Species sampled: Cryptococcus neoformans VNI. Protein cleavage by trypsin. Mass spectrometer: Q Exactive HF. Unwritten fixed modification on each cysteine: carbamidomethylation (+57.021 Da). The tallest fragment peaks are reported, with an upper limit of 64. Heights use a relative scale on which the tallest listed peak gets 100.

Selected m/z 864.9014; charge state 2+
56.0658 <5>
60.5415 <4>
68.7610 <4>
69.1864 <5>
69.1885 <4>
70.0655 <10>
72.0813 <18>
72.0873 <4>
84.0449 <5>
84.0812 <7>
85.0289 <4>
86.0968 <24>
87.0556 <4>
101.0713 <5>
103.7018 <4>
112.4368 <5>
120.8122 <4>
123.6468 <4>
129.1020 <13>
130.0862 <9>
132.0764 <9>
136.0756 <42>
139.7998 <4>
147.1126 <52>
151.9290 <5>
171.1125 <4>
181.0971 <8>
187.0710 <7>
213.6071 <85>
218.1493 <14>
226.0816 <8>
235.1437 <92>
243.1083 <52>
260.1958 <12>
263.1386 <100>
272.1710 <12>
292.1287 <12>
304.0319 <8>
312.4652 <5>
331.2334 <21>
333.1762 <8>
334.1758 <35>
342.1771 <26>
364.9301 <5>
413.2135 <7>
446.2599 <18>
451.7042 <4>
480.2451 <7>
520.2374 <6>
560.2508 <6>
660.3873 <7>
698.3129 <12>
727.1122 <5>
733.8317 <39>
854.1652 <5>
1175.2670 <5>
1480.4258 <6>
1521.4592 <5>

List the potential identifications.
YVAEGSNMGCTLDAIK
How sure: firm, 99%
Competing matches: none close

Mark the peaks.
147.11 [y1]; 260.20 [y2]; 331.23 [y3]; 446.26 [y4]; 660.39 [y6]; 698.31 [y13++]; 733.83 [y14++]; 263.14 [b2]; 334.18 [b3]; 520.24 [b5]; 129.10 [y1-H2O]; 130.09 [y1-NH3]; 235.14 [a2]; 171.11 [internal-VA]; 187.07 [internal-EG]; 72.08 [imm. V]; 84.04 [imm. E-H2O]; 84.08 [imm. K-NH3]; 86.10 [imm. L/I]; 87.06 [imm. N]; 136.08 [imm. Y]

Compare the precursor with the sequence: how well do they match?
The calculated value is m/z 864.9002, and the resulting error is +1.4 ppm.

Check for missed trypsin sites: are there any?
No site was missed.